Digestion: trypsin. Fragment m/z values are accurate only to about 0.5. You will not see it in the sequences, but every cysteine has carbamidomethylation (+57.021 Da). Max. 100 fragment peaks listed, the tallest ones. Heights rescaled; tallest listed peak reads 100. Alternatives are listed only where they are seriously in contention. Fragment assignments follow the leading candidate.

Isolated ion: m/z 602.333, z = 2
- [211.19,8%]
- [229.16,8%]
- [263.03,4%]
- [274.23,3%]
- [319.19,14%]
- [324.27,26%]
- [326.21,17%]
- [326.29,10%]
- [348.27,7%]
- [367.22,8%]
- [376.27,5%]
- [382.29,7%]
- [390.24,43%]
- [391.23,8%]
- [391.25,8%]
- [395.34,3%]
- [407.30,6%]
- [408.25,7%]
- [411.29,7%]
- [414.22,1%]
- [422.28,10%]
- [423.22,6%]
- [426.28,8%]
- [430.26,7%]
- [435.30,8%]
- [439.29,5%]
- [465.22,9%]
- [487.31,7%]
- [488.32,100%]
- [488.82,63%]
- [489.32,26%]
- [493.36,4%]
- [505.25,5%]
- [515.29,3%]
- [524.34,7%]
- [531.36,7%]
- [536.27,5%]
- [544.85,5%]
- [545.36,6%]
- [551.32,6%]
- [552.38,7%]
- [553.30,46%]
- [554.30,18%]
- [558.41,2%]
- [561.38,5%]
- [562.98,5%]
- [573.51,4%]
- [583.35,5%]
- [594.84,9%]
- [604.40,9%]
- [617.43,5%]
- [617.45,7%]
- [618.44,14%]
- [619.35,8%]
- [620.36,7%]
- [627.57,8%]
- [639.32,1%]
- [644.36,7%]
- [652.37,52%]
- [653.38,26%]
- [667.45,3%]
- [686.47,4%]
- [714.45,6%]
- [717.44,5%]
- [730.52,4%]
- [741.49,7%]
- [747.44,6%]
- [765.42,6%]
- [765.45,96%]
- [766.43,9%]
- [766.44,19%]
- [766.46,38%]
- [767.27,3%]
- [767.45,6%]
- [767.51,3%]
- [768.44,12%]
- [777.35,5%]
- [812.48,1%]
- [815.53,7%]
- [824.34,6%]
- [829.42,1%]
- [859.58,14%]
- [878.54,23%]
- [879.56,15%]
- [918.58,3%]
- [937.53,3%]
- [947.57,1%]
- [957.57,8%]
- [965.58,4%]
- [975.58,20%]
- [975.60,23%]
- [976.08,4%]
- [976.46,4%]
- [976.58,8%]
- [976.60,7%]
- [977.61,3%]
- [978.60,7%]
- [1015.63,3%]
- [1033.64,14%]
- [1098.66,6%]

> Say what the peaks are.
y3 +GDK (319.19); y4 +A (390.24); y5 +Y (553.30); y6 +V (652.37); y7 +L (765.45); y8 +I (878.54); y9 +P (975.60); y9²⁺ (488.32); b2 +DL (229.16); b3 +P (326.21); b4 +I (439.29); b5 +L (552.38); y5-NH3 (536.27); y7-H2O (747.44); y9-H2O (957.57); b2-H2O (211.19); b4-NH3 (422.28); a4 (411.29); a5 (524.34); y4 M+1 (391.23); y5 M+1 (554.30); y6 M+1 (653.38); y7 M+1 (766.43); y8 M+1 (879.56)

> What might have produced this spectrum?
1) DLPILVYAGDK (very high, 99%)